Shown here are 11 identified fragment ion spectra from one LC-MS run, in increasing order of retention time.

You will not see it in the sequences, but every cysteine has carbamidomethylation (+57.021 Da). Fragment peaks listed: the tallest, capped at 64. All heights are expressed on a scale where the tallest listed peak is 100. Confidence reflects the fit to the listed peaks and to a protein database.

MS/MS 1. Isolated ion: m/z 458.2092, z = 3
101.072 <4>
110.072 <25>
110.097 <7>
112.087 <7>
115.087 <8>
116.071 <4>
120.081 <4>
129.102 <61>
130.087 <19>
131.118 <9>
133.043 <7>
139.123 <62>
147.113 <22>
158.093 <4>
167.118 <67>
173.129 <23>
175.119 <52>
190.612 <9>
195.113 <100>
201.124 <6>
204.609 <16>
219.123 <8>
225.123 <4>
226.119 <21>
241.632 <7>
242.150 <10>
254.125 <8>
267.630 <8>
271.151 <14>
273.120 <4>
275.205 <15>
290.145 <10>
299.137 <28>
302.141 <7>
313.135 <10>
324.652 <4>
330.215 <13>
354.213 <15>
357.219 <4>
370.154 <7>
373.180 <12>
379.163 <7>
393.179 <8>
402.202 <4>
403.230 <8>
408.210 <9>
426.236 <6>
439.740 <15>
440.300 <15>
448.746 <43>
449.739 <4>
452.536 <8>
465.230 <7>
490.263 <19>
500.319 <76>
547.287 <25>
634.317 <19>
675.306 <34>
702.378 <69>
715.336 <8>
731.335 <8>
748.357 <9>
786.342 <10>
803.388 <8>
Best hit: NRHGCNSGSIDR
Est. probability: 99%
Modified residues: only the fixed ones | Error: -0.3 ppm | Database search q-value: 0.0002
Marked peaks: 175.119 (y1), 290.145 (y2), 403.230 (y3), 490.263 (y4), 547.287 (y5), 634.317 (y6), 748.357 (y7), 271.151 (b2), 408.210 (b3), 204.609 (b3^2+), 465.230 (b4), 313.135 (b5^2+), 370.154 (b6^2+), 158.093 (y1-NH3), 273.120 (y2-NH3), 731.335 (y7-NH3), 254.125 (b2-NH3), 452.536 (prec-NH3^3+), 110.072 (H immonium), 112.087 (R-NH3 immonium), 133.043 (C(cam) immonium)

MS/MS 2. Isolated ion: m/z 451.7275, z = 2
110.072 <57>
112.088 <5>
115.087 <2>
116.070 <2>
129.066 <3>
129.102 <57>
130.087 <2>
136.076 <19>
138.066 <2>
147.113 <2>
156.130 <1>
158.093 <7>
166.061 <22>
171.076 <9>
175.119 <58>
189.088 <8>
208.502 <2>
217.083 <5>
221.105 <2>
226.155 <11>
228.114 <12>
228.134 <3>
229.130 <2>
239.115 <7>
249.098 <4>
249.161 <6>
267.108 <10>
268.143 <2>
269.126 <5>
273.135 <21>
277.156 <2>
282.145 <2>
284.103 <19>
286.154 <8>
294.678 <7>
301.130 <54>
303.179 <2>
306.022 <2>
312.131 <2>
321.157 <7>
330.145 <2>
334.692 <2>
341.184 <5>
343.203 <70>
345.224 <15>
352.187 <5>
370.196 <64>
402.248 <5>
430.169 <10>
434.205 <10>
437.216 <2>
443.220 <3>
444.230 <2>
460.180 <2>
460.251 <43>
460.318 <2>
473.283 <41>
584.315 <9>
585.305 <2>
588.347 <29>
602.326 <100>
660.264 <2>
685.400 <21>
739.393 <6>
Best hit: YHEAVQR
Est. probability: 99%
Modified residues: none | Error: -0.2 ppm | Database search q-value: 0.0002
Marked peaks: 175.119 (y1), 303.179 (y2), 402.248 (y3), 473.283 (y4), 602.326 (y5), 370.196 (y6^2+), 301.130 (b2), 430.169 (b3), 158.093 (y1-NH3), 286.154 (y2-NH3), 584.315 (y5-H2O), 585.305 (y5-NH3), 273.135 (a2), 443.220 (prec-NH3^2+), 228.134 (VQ internal), 239.115 (HE-CO internal), 249.098 (HE-H2O internal), 267.108 (HE internal), 437.216 (HEAV internal), 110.072 (H immonium), 112.088 (R-NH3 immonium), 136.076 (Y immonium)

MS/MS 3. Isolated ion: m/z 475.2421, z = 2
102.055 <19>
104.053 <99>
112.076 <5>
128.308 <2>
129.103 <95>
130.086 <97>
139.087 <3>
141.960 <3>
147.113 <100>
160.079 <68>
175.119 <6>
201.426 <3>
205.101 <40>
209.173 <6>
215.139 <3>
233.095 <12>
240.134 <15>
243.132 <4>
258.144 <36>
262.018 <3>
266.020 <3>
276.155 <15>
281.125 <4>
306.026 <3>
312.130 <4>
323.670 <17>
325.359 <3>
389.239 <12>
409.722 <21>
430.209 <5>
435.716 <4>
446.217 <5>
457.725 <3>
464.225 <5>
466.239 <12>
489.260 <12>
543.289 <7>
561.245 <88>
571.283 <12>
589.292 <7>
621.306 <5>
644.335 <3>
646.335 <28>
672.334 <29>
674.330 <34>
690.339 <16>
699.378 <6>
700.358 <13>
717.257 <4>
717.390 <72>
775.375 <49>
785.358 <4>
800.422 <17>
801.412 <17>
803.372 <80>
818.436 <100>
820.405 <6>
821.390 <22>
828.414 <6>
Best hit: MTGRDIEK
Est. probability: 99%
Modified residues: none | Error: -0.2 ppm | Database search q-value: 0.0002
Marked peaks: 147.113 (y1), 276.155 (y2), 389.239 (y3), 717.390 (y6), 818.436 (y7), 409.722 (y7^2+), 233.095 (b2), 446.217 (b4), 561.245 (b5), 281.125 (b5^2+), 674.330 (b6), 803.372 (b7), 129.103 (y1-H2O), 130.086 (y1-NH3), 258.144 (y2-H2O), 699.378 (y6-H2O), 700.358 (y6-NH3), 800.422 (y7-H2O), 801.412 (y7-NH3), 785.358 (b7-H2O), 205.101 (a2), 646.335 (a6), 775.375 (a7), 466.239 (prec-H2O^2+), 215.139 (IE-CO internal), 243.132 (IE internal), 102.055 (E immonium), 104.053 (M immonium)

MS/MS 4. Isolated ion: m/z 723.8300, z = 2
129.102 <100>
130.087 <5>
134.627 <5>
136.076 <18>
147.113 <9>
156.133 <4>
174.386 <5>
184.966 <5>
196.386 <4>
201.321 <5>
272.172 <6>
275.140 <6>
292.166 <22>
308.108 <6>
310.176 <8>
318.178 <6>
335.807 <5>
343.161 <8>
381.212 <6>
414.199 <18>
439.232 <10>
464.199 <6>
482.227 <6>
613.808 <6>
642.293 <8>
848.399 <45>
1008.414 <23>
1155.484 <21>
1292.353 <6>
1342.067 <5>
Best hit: YKFCPTCGNATK
Est. probability: 90%
Modified residues: only the fixed ones | Error: +1.6 ppm | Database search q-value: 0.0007
Marked peaks: 147.113 (y1), 848.399 (y8), 1008.414 (y9), 1155.484 (y10), 642.293 (y11^2+), 292.166 (b2), 439.232 (b3), 129.102 (y1-H2O), 130.087 (y1-NH3), 275.140 (b2-NH3), 136.076 (Y immonium)

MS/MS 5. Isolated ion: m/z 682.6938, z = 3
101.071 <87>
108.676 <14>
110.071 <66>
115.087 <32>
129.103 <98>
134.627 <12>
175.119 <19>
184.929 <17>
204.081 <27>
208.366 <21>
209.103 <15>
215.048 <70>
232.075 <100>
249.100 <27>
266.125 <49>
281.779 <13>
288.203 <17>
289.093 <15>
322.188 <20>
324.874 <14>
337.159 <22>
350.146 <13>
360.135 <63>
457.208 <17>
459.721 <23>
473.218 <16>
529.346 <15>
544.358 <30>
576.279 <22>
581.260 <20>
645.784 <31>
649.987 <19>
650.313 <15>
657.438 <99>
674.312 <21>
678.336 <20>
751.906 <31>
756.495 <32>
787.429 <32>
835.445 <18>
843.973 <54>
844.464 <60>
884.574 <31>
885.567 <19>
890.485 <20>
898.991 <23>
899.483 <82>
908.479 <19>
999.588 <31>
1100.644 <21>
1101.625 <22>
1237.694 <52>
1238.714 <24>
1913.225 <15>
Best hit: ACQLAHQHTDQVIQLRK
Est. probability: 99%
Modified residues: only the fixed ones | Error: +0.3 ppm | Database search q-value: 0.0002
Marked peaks: 544.358 (y4), 657.438 (y5), 756.495 (y6), 884.574 (y7), 999.588 (y8), 1100.644 (y9), 1237.694 (y10), 751.906 (y12^2+), 787.429 (y13^2+), 843.973 (y14^2+), 232.075 (b2), 360.135 (b3), 473.218 (b4), 645.784 (b11^2+), 129.103 (y1-H2O), 835.445 (y14-NH3^2+), 898.991 (y15-H2O^2+), 899.483 (y15-NH3^2+), 204.081 (a2), 209.103 (AH internal), 266.125 (HQ internal), 289.093 (CQ internal), 322.188 (LAH internal), 337.159 (AHQ internal), 101.071 (Q immonium), 110.071 (H immonium)

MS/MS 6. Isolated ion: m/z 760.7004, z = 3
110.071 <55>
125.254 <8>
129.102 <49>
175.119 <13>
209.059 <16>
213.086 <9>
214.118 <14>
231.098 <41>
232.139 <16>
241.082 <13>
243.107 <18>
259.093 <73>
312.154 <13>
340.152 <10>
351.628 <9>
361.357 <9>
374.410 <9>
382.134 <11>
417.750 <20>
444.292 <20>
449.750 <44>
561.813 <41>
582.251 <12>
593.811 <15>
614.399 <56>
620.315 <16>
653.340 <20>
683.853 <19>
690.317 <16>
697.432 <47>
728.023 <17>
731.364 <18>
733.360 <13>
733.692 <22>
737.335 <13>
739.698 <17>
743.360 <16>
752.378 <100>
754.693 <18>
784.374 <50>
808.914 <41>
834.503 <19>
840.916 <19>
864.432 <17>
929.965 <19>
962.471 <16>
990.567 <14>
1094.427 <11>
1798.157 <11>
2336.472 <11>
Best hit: EEVNQIHEDCKHM(ox)GLLVGR
Est. probability: 99%
Modified residues: oxidation on M13 | Error: +0.3 ppm | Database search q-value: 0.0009
Marked peaks: 175.119 (y1), 232.139 (y2), 444.292 (y4), 614.399 (y6), 449.750 (y8^2+), 593.811 (y10^2+), 784.374 (y13^2+), 840.916 (y14^2+), 259.093 (b2), 697.432 (y7-CH4SO), 417.750 (y8-CH4SO^2+), 561.813 (y10-CH4SO^2+), 752.378 (y13-CH4SO^2+), 808.914 (y14-CH4SO^2+), 241.082 (b2-H2O), 340.152 (b3-H2O), 582.251 (b5-H2O), 231.098 (a2), 754.693 (prec-H2O^3+), 382.134 (HED internal), 110.071 (H immonium)

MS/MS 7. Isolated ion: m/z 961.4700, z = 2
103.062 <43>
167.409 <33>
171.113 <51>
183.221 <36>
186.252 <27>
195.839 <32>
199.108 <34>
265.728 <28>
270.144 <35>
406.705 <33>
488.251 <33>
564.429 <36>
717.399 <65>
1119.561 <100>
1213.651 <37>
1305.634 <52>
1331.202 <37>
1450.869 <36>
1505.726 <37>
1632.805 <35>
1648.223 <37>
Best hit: TPAFAESVTEGDVRWEK
Est. probability: 90%
Modified residues: none | Error: +1.9 ppm | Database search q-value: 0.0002
Marked peaks: 717.399 (y5), 1119.561 (y9), 1305.634 (y11), 1505.726 (y13), 199.108 (b2), 270.144 (b3), 488.251 (b5), 171.113 (a2)

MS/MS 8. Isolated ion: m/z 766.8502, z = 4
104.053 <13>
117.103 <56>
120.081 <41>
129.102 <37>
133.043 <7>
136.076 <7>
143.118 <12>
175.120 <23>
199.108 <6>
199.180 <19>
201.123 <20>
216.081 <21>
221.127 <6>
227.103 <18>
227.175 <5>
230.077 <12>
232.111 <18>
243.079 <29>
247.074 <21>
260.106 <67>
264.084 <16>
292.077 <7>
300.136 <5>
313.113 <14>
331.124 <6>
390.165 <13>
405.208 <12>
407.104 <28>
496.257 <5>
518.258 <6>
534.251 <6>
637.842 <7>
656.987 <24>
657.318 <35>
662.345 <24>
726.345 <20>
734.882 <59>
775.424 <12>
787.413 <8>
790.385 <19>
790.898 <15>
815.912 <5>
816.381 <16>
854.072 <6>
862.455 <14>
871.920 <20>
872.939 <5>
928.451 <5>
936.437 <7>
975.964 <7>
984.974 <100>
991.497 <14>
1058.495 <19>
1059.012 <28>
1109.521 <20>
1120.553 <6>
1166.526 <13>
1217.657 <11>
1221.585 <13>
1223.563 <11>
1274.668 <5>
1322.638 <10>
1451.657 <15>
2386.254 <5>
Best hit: VCMDLNDTFPEYKETTEESIKETER
Est. probability: 99%
Modified residues: only the fixed ones | Error: +0.9 ppm | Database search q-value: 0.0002
Marked peaks: 175.120 (y1), 405.208 (y3), 534.251 (y4), 662.345 (y5), 775.424 (y6), 862.455 (y7), 991.497 (y8), 496.257 (y8^2+), 1120.553 (y9), 1221.585 (y10), 1322.638 (y11), 1451.657 (y12), 726.345 (y12^2+), 790.385 (y13^2+), 871.920 (y14^2+), 936.437 (y15^2+), 984.974 (y16^2+), 656.987 (y16^3+), 1058.495 (y17^2+), 1166.526 (y19^2+), 1223.563 (y20^2+), 260.106 (b2), 975.964 (y16-H2O^2+), 232.111 (a2), 199.108 (PE-CO internal), 201.123 (SI internal), 227.103 (PE internal), 230.077 (ND internal), 247.074 (MD internal), 264.084 (CM-CO internal), 292.077 (CM internal), 313.113 (NDT-H2O internal), 331.124 (NDT internal), 390.165 (PEY internal), 407.104 (CMD internal), 518.258 (PEYK internal), 104.053 (M immonium), 120.081 (F immonium), 133.043 (C(cam) immonium), 136.076 (Y immonium), 657.318 (y16^3+ isotope)

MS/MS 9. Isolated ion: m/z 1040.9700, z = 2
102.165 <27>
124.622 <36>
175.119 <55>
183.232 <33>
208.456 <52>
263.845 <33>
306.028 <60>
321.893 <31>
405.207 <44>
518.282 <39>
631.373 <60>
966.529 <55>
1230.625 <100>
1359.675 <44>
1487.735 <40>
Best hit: NAM(ox)NM(ox)QETYTAYLIETR
Est. probability: 90%
Modified residues: oxidation on M3 and oxidation on M5 | Error: +0.6 ppm | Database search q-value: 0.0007
Marked peaks: 175.119 (y1), 405.207 (y3), 631.373 (y5), 966.529 (y8), 1230.625 (y10), 1359.675 (y11), 1487.735 (y12)

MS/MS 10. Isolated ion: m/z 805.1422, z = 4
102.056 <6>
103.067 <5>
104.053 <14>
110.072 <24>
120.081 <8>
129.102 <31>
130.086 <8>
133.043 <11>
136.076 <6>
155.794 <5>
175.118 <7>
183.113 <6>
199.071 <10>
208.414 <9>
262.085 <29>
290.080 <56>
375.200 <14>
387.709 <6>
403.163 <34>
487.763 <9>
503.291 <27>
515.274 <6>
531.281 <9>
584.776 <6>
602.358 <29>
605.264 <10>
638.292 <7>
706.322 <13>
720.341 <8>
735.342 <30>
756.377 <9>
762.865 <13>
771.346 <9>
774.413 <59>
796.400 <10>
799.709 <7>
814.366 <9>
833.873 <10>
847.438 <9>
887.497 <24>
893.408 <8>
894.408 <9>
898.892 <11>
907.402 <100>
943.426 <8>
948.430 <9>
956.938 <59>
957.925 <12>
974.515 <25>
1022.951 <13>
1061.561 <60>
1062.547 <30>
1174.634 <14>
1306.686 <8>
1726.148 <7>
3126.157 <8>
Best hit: CELAFLHTSHCLASGEVMISSLGDVKGNGK
Est. probability: 90%
Modified residues: only the fixed ones | Error: +1.0 ppm | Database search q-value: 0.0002
Marked peaks: 375.200 (y4), 503.291 (y5), 602.358 (y6), 774.413 (y8), 387.709 (y8^2+), 887.497 (y9), 974.515 (y10), 487.763 (y10^2+), 1061.561 (y11), 531.281 (y11^2+), 1174.634 (y12), 290.080 (b2), 403.163 (b3), 735.342 (b12^2+), 814.366 (b14^2+), 907.402 (b16^2+), 605.264 (b16^3+), 956.938 (b17^2+), 638.292 (b17^3+), 129.102 (y1-H2O), 130.086 (y1-NH3), 833.873 (b15-H2O^2+), 133.043 (a1), 262.085 (a2), 102.056 (E immonium), 104.053 (M immonium), 110.072 (H immonium), 120.081 (F immonium)

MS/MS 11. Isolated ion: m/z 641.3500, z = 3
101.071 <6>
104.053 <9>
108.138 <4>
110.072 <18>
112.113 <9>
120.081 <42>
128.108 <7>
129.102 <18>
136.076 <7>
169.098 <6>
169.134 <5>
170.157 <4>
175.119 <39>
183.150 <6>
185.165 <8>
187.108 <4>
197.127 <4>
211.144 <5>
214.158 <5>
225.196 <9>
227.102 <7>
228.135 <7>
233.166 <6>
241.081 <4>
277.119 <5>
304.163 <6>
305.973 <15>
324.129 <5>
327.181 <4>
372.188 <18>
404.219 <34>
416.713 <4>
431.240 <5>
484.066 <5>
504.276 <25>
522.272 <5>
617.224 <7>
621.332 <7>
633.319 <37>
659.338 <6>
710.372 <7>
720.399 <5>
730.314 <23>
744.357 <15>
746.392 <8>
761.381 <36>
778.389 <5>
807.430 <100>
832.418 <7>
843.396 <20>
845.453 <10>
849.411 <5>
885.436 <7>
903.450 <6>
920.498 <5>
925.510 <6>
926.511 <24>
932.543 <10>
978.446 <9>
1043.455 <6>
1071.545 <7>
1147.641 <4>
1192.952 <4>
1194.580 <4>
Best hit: QLFESAVGAVLPGPMLHR
Est. probability: 90%
Modified residues: none | Error: +2.0 ppm | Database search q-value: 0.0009
Marked peaks: 175.119 (y1), 327.181 (y5^2+), 710.372 (y6), 807.430 (y7), 404.219 (y7^2+), 1147.641 (y11), 832.418 (b8), 903.450 (b9), 372.188 (b3-NH3), 885.436 (b9-H2O), 101.071 (a1), 214.158 (a2), 183.150 (LP-CO internal), 211.144 (LP internal), 228.135 (AVG internal), 277.119 (FE internal), 633.319 (PGPMLH internal), 104.053 (M immonium), 110.072 (H immonium), 120.081 (F immonium)

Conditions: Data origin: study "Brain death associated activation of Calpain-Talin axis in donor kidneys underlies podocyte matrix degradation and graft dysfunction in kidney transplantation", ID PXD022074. Organism of origin: Homo sapiens. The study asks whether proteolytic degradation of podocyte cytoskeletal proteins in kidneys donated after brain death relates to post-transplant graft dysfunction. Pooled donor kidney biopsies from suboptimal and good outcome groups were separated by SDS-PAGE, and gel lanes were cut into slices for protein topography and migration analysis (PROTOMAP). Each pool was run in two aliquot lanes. Conditions of this sample: run type: fraction series; material: kidney cortex biopsy, pooled; fraction: gel slice 13. The digestion used trypsin. The mass spectrometer was Q Exactive HF.